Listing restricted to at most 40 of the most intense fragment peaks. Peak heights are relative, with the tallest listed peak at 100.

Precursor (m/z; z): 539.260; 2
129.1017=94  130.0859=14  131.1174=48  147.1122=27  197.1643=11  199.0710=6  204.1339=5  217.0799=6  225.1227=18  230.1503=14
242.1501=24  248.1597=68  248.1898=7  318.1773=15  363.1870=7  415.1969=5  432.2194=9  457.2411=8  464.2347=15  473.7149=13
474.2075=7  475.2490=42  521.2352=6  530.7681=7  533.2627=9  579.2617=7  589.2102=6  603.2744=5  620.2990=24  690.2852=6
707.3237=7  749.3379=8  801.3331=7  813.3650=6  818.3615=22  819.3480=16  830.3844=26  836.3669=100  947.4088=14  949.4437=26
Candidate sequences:
#1 LQSESTNNGK (confidence 99%)
Modifications: none
Molecular formula: C42H72N14O19
Theoretical neutral mass: 1076.5098 Da
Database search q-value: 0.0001
Protein's organism: Homo sapiens
Peaks accounted for: {"147.1122": "y1", "204.1339": "y2", "318.1773": "y3", "432.2194": "y4", "533.2627": "y5", "620.2990": "y6", "749.3379": "y7", "836.3669": "y8", "242.1501": "b2", "129.1017": "y1-H2O", "130.0859": "y1-NH3", "415.1969": "y4-NH3", "603.2744": "y6-NH3", "818.3615": "y8-H2O", "819.3480": "y8-NH3", "947.4088": "y9-NH3", "473.7149": "y9-H2O^2", "474.2075": "y9-NH3^2", "225.1227": "b2-NH3", "199.0710": "internal SE-H2O", "217.0799": "internal SE"}
Another precursor seems to contribute: KIEQDTDTK/2 at m/z 539.27, with y2 248.1597, y3 363.1870, y4 464.2347, y5 579.2617, y6 707.3237, b7 830.3844, y8 949.4437

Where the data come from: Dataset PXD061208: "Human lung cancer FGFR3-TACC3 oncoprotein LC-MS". Sample organism: Homo sapiens. Sample details: strain: A549; material: cell lysate immunoprecipitate; genotype: FGFR3 overexpression; extract: anti-FLAG immunoprecipitation. Proteins were digested with trypsin. Instrument used: Orbitrap Exploris 480. Fragmentation used: HCD.